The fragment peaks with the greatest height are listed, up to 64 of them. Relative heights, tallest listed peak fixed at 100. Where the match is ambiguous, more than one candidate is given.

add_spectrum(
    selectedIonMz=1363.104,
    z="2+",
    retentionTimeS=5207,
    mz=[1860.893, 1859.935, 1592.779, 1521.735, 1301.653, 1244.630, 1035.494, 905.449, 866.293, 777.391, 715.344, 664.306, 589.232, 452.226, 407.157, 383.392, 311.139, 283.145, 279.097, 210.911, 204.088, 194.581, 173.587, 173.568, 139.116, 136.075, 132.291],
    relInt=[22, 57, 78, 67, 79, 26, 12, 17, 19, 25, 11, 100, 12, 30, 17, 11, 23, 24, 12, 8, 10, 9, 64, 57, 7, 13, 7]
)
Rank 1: YFYDQC(+45.99)PAVAGYGPIEQLPDYNR
ID confidence: almost certain, 99%
PTMs: methylthio (MMTS) blocking on C6 | Chemical formula: C124H173N29O37S2 | Explained intensity: 73% | Bonds covered: 11 of 22 | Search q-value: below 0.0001 | Neutral mass: 2724.193 Da
Explained peaks:
136.08  immonium Y
279.10  int. YD
283.15  a2
311.14  b2
407.16  int. YDQ
452.23  y3
589.23  b4
664.31  y5
777.39  y6
866.29  b6
905.45  y7
1244.63  y10
1301.65  y11
1521.74  y13
1592.78  y14
1859.94  y17

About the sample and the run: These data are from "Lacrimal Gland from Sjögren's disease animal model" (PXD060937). Derived from Mus musculus. Lacrimal glands lysed in 8 M urea buffer, sonicated; 200 µg protein digested with trypsin/Lys-C on S-Trap; nanoLC (C18, 120 min gradient) on Orbitrap Fusion, DDA top-20 HCD, label-free quantitation. Recorded for this sample: material: lacrimal gland; strain: NOR/LtJ (NOD-derived); health: Sjögren's disease model (dry eye); time: 38 weeks of age; extract: urea lysate, S-Trap tryptic digest. Enzyme: trypsin. Fragmentation was carried out by HCD, with Orbitrap Fusion ETD as the instrument.